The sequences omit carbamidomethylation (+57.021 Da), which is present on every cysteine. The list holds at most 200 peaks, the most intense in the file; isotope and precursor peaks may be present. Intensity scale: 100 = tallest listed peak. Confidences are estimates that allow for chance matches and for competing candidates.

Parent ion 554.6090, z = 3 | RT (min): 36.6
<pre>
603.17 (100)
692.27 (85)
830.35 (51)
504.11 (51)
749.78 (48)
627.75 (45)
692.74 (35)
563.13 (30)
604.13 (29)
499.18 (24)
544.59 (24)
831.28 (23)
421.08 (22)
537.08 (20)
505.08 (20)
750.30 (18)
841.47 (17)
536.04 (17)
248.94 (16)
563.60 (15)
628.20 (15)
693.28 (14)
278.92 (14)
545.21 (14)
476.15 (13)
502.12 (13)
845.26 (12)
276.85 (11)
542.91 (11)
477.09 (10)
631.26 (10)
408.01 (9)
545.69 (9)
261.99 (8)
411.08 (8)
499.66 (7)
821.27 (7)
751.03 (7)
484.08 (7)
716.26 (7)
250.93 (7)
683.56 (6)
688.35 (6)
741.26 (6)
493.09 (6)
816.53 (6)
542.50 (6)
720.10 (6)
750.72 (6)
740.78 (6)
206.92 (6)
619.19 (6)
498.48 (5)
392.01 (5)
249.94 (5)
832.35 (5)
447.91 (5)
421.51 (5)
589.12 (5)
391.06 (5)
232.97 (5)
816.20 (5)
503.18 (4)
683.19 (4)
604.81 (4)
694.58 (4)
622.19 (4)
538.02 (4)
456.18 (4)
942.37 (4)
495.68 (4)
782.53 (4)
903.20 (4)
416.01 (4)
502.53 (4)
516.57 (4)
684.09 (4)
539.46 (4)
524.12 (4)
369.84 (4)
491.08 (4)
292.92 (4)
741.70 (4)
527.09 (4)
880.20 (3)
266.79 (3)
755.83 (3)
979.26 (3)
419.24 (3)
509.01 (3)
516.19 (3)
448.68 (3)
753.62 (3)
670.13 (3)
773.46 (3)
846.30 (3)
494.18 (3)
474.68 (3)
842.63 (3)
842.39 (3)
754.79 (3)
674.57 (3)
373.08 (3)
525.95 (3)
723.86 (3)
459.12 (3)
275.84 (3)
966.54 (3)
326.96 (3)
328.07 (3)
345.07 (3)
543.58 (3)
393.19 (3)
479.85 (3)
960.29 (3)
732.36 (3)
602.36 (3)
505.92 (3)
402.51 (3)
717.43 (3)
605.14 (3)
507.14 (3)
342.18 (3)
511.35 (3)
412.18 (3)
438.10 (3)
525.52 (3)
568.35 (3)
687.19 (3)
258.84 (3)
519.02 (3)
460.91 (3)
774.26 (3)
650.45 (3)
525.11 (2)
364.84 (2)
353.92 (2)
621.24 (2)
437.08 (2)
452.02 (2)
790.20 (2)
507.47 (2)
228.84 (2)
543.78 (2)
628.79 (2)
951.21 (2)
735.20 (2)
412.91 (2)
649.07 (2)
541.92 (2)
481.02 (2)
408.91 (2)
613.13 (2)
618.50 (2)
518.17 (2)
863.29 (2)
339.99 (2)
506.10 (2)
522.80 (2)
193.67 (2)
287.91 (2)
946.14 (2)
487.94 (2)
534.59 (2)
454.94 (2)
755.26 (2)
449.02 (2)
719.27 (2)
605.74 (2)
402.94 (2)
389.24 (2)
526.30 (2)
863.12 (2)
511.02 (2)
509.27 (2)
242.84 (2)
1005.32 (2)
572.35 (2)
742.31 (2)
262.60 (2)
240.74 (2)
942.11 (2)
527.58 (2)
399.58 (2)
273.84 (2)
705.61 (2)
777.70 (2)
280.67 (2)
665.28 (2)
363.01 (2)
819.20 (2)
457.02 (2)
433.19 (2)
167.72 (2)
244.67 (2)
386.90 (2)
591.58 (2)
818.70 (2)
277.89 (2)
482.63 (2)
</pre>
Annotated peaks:
y4 502.12
y5 +E 631.26
y7 +PI 841.47
y7++ 421.08
y8++ +R 499.18
y9++ +Q 563.13
y10++ +E 627.75
y11++ +E 692.27
y12++ +D 749.78
b2 +YD 278.92
b3 +E 408.01
b4 +E 537.08
b6 +QR 821.27
b3 isotope 408.91
b4 isotope 538.02
y7 isotope 842.39
Top hit: YDEEQRPIEEVVR (confidence 99%)
Chemical formula: C71H112N20O26
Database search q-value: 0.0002
Residues the ladder does not order: P7-I8, E10-R13

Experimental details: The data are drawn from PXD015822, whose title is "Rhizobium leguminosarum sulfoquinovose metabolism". Sample origin: Rhizobium cf. leguminosarum. Protease for the digest: trypsin. Spectra were acquired by CID fragmentation; the instrument was LTQ Orbitrap Elite. Fragment masses are of low resolution, good to about 0.5 m/z.